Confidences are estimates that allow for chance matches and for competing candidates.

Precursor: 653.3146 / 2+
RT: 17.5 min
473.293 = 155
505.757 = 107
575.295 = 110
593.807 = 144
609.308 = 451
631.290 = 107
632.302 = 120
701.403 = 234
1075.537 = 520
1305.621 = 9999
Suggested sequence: TEMGGELDAARR (confidence 90%)
Error: +0.3 ppm; Bonds covered: 3 of 11; Protein's organism: Caulobacter vibrioides; Measured neutral mass: 1304.615 Da; Residues the ladder does not order: T1-E2, M3-E6, L7-D8, A9-R12
Fragment matches: 1305.62 (precursor); 1075.54 (y10); 701.40 (y6); 473.29 (y4)

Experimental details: Taxon: Caulobacter vibrioides NA1000. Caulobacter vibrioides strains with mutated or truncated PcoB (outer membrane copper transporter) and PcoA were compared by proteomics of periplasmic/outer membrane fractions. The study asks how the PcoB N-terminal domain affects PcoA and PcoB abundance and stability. Experimental condition: strain: NA1000; medium: PYE. The peptides come from proteins digested with trypsin. Source instrument: timsTOF Pro.